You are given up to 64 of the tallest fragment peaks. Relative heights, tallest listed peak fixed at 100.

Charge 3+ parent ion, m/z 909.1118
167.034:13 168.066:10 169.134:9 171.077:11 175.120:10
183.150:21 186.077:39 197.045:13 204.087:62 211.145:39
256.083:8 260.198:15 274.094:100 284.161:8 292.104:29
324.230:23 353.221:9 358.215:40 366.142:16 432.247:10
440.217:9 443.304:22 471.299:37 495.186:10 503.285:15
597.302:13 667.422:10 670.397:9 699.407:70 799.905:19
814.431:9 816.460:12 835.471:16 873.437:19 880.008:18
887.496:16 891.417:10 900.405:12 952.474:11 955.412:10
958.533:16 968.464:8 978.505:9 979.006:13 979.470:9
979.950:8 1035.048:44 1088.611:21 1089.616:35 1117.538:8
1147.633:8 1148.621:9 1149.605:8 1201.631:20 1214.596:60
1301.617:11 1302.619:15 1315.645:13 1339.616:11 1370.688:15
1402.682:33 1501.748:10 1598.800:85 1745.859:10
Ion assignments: {"260.20": "y2 +IK", "432.25": "y4 +GD", "503.29": "y5 +A", "699.41": "y7 +PV", "814.43": "y8 +D", "1117.54": "y11 +SSE", "1214.60": "y12 +P", "1315.65": "y13 +T", "1402.68": "y14 +S", "1501.75": "y15 +V", "1598.80": "y16 +P", "799.91": "y16^2+", "1745.86": "y17 +F", "873.44": "y17^2+", "978.51": "y19^2+ +PI", "211.15": "b2 +IP", "324.23": "b3 +I", "471.30": "b4 +F", "667.42": "b6 +PV", "1370.69": "b13", "183.15": "a2", "443.30": "a4", "168.07": "ox HexNAc-2H2O", "186.08": "ox HexNAc-H2O", "204.09": "ox HexNAc", "274.09": "ox NeuAc-H2O", "292.10": "ox NeuAc", "366.14": "ox HexHexNAc", "1035.05": "Y0^2+", "284.16": "internal PVS", "358.22": "internal PIF", "440.22": "internal PVAGD", "979.01": "y19^2+ M+1"}
Proposed sequence: IPIFPVSTPSSEDPVAGDIK with O-linked sugar of composition HexNAc1Hex1NeuAc1 (+656.228 Da) (unlocalised) (confidence 90%)

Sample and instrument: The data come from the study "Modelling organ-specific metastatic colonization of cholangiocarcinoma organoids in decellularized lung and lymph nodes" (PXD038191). The origin of the sample is Homo sapiens. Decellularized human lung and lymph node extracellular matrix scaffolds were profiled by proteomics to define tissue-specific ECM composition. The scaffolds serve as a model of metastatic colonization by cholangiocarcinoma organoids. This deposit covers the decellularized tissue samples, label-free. Experimental condition: material: decellularized lung tissue. Protein cleavage by trypsin. Fragmentation: HCD; instrument: Orbitrap Fusion Lumos.